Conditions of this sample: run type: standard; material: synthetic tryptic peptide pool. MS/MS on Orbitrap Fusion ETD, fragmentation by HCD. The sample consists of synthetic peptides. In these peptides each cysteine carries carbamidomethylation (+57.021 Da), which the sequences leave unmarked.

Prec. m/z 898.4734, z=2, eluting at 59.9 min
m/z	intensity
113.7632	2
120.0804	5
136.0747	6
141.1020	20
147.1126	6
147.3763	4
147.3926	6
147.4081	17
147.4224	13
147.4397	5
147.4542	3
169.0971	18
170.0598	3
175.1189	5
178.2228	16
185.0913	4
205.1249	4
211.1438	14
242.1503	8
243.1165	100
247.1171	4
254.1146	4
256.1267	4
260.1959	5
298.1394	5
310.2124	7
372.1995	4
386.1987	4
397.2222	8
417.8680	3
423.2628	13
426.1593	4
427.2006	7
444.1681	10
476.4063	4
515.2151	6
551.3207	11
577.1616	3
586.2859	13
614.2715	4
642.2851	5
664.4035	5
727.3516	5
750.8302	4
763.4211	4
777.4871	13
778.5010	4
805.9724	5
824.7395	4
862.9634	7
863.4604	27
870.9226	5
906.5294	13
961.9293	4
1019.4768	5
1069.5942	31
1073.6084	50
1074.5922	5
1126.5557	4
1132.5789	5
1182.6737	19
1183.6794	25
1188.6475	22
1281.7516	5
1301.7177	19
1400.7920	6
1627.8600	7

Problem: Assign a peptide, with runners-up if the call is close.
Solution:
1. APSSGDVLYELLQYIK - 90%

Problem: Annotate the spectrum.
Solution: immonium Y 136.0747, a2 141.1020, y1 147.1126, b2 169.0971, b3 256.1267, y2 260.1959, y3 423.2628, int(PSSGD) 444.1681, b6 515.2151, y4 551.3207, a7 586.2859, b7 614.2715, y5 664.4035, b8 727.3516, y6 777.4871, y6 13C 778.5010, y15^2 862.9634, y7 906.5294, b10 1019.4768, y8 1069.5942, b11 1132.5789, y9 1182.6737, y9 13C 1183.6794, y10 1281.7516, y14 1627.8600

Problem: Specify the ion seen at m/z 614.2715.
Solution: The ion observed at m/z 614.2715 is b7. It represents the first 7 residues (APSSGDV), charge 1+.

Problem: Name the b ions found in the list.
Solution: b2, b3, b6, b7, b8, b10 and b11.

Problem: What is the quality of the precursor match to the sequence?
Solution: Theoretical m/z 898.4775; mass error -4.5 ppm.

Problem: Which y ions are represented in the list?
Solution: y1, y2, y3, y4, y5, y6, y7, y8, y9, y10, y14 and y15.